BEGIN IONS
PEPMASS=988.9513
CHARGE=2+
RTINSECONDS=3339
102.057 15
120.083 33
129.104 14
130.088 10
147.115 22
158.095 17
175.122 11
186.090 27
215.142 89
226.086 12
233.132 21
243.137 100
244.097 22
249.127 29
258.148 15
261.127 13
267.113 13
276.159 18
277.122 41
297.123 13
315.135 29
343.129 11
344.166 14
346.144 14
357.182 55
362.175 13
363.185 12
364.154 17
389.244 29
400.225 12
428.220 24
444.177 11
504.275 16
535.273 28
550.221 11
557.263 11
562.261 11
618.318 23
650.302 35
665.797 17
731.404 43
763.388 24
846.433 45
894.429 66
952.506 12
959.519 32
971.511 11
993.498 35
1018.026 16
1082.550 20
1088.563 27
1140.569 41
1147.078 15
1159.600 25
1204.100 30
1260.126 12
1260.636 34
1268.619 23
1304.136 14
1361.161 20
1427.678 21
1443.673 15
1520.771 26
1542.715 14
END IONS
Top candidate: FESADGTEFVMIDTAGMR
Confidence: near certain
Bond coverage: 12 of 17
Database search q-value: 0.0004
Neutral mass: 1975.888 Da
Order taken from the database: F1-E2, G6-E8, T14-A15, G16-M17
Ions assigned: 102.06 immonium E; 120.08 immonium F; 158.10 y1-NH3; 175.12 y1; 244.10 int. ADG; 249.13 a2; 277.12 b2; 346.14 b3-H2O; 363.19 y3; 364.15 b3; 535.27 y5; 550.22 b5; 650.30 y6; 763.39 y7; 894.43 y8; 993.50 y9; 1140.57 y10; 1427.68 y13; 1542.72 y14

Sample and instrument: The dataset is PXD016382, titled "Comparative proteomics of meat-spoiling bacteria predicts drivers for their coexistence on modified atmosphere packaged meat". Conditions of this sample: material: bacterial cells; medium: meat simulation medium; time: exponential growth phase. Protease for the digest: trypsin. The spectra come from Q Exactive HF-X, and fragmentation was by HCD.